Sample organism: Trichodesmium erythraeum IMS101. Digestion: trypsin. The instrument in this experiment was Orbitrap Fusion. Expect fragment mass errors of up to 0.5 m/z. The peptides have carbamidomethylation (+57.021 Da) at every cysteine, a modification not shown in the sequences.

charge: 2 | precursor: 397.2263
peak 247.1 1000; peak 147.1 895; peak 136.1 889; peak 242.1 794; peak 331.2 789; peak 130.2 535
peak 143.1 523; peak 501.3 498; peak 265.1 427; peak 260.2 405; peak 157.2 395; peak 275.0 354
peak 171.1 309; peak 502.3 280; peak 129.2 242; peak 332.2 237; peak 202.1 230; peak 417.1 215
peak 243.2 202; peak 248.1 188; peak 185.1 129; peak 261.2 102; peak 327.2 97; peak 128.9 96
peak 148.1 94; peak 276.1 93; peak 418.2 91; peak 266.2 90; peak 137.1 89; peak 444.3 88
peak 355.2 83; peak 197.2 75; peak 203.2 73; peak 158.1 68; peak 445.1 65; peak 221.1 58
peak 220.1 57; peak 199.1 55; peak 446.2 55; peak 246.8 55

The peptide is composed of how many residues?
Length: 7 residues.

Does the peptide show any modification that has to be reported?
No reportable modification.

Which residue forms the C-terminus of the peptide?
K = lysine.

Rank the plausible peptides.
EYGIAIK (near certain, 99%)

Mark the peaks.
{"y1-H2O": 129.2, "imm(Y)": 136.1, "y1": 147.1, "y2-H2O": 242.1, "y2": 260.2, "a2": 265.1, "b2-H2O": 275.0, "y3": 331.2, "y4": 444.3, "y5": 501.3}